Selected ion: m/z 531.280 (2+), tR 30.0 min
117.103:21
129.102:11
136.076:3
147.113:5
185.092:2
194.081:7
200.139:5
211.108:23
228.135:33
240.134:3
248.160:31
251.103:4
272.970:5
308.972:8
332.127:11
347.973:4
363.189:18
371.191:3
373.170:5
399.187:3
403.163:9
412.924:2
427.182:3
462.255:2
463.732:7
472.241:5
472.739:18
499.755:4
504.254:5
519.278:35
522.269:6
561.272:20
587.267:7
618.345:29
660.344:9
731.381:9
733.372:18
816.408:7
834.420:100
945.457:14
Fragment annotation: 147.11 (y1); 248.16 (y2); 363.19 (y3); 462.26 (y4); 519.28 (y5); 618.35 (y6); 733.37 (y7); 834.42 (y8); 228.14 (b2); 129.10 (y1-H2O); 816.41 (y8-H2O); 945.46 (y9-NH3); 472.74 (y9-H2O^2); 211.11 (b2-NH3); 427.18 (b4-NH3); 200.14 (a2); 522.27 (p-H2O^2); 371.19 (internal-DVGV); 373.17 (internal-TDVG)
Putative IDs:
  VQTDVGVDTK (99%)
PTMs: none | Elemental formula: C44H76N12O18 | Intensity explained: 71% | Cleavages seen: 8 of 9 | Protein: Twinfilin-1 (TWF1, Q12792) | Organism: Homo sapiens | Observed mass: 1060.545 Da

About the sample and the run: Taxonomy: Homo sapiens. Fragmentation mode: HCD.